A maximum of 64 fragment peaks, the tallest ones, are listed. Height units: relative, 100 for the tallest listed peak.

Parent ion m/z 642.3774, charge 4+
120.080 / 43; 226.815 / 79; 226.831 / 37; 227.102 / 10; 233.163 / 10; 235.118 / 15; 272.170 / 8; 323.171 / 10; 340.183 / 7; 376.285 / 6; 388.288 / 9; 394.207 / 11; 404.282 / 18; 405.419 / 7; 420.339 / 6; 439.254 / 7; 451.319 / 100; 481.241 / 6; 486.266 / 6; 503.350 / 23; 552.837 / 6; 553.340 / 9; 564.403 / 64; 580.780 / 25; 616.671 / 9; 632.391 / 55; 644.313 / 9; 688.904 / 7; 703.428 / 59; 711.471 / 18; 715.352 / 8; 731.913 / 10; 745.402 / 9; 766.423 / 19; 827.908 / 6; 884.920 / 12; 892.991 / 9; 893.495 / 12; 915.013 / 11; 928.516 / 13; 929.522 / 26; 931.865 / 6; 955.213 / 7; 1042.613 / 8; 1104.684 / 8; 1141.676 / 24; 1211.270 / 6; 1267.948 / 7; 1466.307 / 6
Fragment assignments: {"y1 +K[+304.2071]": 451.32, "y2 +L": 564.40, "y3 +F": 711.47, "y7 2+": 552.84, "b1 +[+304.2071]-V": 404.28, "b2 +V": 503.35, "b3 +E": 632.39, "b4 +A": 703.43, "b6 +PE": 929.52, "b7 +L": 1042.61, "b8 +V": 1141.68, "b11 2+ +PHS": 731.91, "b14 2+ +PPQ": 892.99, "b15 2+ +A": 928.52, "a1": 376.29, "int PE": 227.10, "int PH": 235.12, "int PPQ": 323.17, "int PEL": 340.18, "int PPQA": 394.21, "int PELV": 439.25, "int PHSPPQ": 644.31, "Imm-F": 120.08, "y7 2+ isotope": 553.34, "b14 2+ isotope": 893.50}
Possible identities: {"[+304.2071]-VVEAPELVPHSPPQAFLK[+304.2071]": "very strong, 99%"}
PTMs: a TMTpro tag on the N-terminus and a TMTpro tag on K18 | Elemental formula: C108[13C]14H194N24[15N]4O31 | Theoretical neutral mass: 2565.4816 Da | Precursor mass error: -0.4 ppm | Cleavages seen: 12 of 17 | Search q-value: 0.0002 | Species: Bdellovibrio bacteriovorus | Neutral mass: 2565.480 Da | Order not fixed by the main ion series: P5-E6, P9-S11, P12-Q14

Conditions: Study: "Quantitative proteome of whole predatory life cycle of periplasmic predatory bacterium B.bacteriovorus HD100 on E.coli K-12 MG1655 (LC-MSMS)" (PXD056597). The origin of the sample is Bdellovibrio bacteriovorus HD100. The sample: strain: HD100 and K-12 MG1655; material: cell pellet; genotype: wild type; medium: Ca/HEPES buffer. Protein cleavage by trypsin. Mass spectrometer used: Orbitrap Fusion Lumos.